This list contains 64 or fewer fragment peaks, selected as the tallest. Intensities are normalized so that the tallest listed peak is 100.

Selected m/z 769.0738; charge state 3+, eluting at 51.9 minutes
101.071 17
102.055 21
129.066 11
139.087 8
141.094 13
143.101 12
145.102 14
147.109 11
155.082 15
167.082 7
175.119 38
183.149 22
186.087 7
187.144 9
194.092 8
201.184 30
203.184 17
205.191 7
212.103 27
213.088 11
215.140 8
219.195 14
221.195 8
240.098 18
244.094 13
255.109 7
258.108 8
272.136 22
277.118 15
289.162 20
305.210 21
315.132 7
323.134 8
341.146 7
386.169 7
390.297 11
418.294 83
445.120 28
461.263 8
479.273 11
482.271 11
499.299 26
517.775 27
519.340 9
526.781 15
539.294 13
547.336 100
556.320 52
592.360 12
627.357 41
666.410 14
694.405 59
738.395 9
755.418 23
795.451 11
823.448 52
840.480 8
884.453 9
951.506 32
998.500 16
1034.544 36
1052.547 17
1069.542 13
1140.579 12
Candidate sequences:
- [+304.2054]-IEFEQTLAANEQAGPINR - very high
Modifications: an iTRAQ 8-plex tag on the N-terminus
Matched intensity: 73%
Cleavages seen: 16 of 17
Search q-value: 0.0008
Peak identities:
| m/z | ion |
|---|---|
| 547.34 | b2 |
| 418.29 | b1 |
| 694.41 | b3 |
| 556.32 | y5 |
| 823.45 | b4 |
| 627.36 | y6 |
| 175.12 | y1 |
| 1034.54 | b6-18 |
| 951.51 | b5 |
| 499.30 | y4 |
| 755.42 | y7 |
| 272.14 | y2-17 |
| 102.06 | immonium E |
| 305.21 | intact tag |
| 289.16 | y2 |
| 240.10 | internal EQ-18 |
| 101.07 | immonium Q |
| 1052.55 | b6 |
| 998.50 | y9 |
| 277.12 | internal EF |
| 155.08 | internal GP |
| 666.41 | a3 |
| 539.29 | y5-17 |
| 1069.54 | y10 |
| 244.09 | internal NE |
| 1140.58 | y11 |
| 390.30 | a1 |
| 482.27 | y4-17 |
| 795.45 | a4 |
| 129.07 | internal AG |
| 519.34 | a2 |
| 884.45 | y8 |
| 187.14 | internal TL-28 |
| 738.40 | y7-17 |
| 215.14 | internal TL |
| 258.11 | internal EQ |
| 315.13 | internal ANE |
| 186.09 | internal AN |
| 386.17 | internal AANE |

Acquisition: In terms of species, the sample is from Rattus rattus. Experimental condition: material: INS-1E insulinoma cells; strain: INS-1E. Proteolysis: trypsin. How were the spectra acquired? On LTQ Orbitrap Velos, using HCD.